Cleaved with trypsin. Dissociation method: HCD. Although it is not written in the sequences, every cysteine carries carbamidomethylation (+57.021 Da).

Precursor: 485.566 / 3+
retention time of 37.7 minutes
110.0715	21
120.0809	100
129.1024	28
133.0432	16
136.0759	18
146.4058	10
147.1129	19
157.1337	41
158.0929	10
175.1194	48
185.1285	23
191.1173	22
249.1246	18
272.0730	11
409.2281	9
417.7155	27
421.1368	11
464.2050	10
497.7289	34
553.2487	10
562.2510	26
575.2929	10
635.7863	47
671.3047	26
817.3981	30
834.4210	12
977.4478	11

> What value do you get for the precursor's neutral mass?
1453.676 Da. Working: subtract the proton mass 1.00728 from the m/z, then multiply by 3.

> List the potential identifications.
LAFECPENYRR (0.99)

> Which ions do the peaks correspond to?
- 175.12: y1
- 834.42: y6
- 417.72: y6++
- 497.73: y7++
- 562.25: y8++
- 635.79: y9++
- 671.30: y10++
- 185.13: b2
- 158.09: y1-NH3
- 817.40: y6-NH3
- 553.25: y8-H2O++
- 157.13: a2
- 120.08: immonium F
- 133.04: immonium C(cam)
- 136.08: immonium Y